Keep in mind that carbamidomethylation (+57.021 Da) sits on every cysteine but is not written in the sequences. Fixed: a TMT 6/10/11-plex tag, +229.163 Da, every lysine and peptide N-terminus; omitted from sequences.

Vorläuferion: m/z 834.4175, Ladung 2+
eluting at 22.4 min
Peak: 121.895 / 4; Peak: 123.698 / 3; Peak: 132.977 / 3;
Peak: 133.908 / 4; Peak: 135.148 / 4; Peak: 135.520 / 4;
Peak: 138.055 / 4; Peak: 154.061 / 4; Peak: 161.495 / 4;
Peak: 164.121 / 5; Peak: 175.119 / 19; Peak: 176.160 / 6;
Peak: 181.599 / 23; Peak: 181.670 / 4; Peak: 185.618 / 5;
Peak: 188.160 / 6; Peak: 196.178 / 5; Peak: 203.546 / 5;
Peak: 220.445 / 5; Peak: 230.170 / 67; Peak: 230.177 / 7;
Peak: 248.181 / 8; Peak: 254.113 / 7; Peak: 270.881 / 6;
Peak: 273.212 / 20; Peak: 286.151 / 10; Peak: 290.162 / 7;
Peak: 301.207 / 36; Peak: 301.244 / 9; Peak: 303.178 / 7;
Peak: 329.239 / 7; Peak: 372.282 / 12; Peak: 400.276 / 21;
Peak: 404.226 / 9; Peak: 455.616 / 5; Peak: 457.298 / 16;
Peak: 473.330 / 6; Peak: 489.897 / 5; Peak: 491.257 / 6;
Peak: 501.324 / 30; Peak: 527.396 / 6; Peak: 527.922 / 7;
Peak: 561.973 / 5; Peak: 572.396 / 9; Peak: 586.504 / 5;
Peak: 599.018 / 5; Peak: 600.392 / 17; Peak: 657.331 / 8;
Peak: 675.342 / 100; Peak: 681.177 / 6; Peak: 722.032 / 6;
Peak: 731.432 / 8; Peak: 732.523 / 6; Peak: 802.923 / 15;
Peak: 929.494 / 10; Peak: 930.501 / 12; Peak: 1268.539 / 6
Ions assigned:
  175.119 y1+
  303.178 y2+
  404.226 y3+
  491.257 y4+
  675.342 y6+
  301.207 b1+
  400.276 b2+
  501.324 b3+
  600.392 b4+
  731.432 b5+
  286.151 y2-NH3+
  657.331 y6-H2O+
  929.494 b7-CH4SO+
  273.212 a1+
  372.282 a2+
  473.330 a3+
  572.396 a4+
  230.170 tag ion
Top candidate: AVTVMM[+15.9949]DPSSTQR (very likely)
Theoretical neutral mass: 1666.8221 Da | Error: -1.0 ppm | Intensity explained: 61% | Precursor neutral mass: 1666.820 Da | Order not shown by the fragments: M6-D7, P8-S9

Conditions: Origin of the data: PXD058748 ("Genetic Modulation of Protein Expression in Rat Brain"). In terms of species, the sample is from Rattus norvegicus. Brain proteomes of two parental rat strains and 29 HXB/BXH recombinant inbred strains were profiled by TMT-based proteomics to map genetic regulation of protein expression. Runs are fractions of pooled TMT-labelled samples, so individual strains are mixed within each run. Conditions of this sample: material: whole brain. The proteins had been digested by trypsin. The peptide ions were fragmented by HCD; the mass spectrometer was Orbitrap Fusion.